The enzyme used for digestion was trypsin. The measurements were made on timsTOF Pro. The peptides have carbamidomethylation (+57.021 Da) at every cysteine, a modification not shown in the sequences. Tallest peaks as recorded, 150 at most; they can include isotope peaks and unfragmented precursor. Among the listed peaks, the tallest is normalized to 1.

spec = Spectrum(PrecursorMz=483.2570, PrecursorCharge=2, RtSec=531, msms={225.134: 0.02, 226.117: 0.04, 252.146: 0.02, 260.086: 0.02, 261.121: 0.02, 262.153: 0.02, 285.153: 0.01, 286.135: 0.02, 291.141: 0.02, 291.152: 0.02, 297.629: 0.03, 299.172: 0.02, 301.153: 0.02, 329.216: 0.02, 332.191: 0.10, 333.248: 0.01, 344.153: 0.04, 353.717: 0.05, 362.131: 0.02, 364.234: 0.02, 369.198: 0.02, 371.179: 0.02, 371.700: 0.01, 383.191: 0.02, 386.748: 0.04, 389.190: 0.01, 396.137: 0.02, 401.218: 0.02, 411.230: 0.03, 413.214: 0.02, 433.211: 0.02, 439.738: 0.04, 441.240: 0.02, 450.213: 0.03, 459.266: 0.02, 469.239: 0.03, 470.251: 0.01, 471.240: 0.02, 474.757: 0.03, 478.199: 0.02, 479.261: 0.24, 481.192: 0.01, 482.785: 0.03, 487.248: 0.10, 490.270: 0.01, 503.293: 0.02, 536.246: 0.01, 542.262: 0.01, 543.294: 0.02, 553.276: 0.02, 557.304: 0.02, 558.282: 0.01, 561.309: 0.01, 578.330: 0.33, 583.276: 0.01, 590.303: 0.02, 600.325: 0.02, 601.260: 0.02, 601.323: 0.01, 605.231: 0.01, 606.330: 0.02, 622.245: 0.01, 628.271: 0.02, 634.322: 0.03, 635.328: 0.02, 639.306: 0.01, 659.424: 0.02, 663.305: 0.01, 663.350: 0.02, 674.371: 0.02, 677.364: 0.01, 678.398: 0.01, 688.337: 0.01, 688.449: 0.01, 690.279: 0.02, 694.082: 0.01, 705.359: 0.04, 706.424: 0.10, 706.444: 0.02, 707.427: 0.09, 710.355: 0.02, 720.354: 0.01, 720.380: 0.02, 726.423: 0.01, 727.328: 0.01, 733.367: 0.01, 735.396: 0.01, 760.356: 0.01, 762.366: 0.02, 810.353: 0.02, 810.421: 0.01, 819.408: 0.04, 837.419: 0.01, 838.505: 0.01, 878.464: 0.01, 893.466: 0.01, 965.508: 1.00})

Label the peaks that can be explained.
332.191  y4
479.261  y5
578.330  y6
706.424  y7
353.717  y7(2+)
411.230  y8(2+)
878.464  y9
439.738  y9(2+)
260.086  b3
487.248  b5
634.322  b6
705.359  b7
762.366  b8
819.408  b9
561.309  y6-NH3
469.239  b5-H2O
688.337  b7-NH3
677.364  a7
965.508  p
301.153  internal-GDK
635.328  b6 M+1
707.427  y7 M+1

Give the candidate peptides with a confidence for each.
SGDKVFAGGK
Confidence in the match: 99%

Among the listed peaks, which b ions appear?
b3, b5, b6, b7, b8 and b9.

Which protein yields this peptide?
ATPase (BKM63_13600, A0A1J7CPH0), residues 365 to 374; the same sequence is also encoded elsewhere (other genes: 1).

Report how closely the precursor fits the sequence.
The calculated m/z is 483.2562, so the error is +1.7 ppm.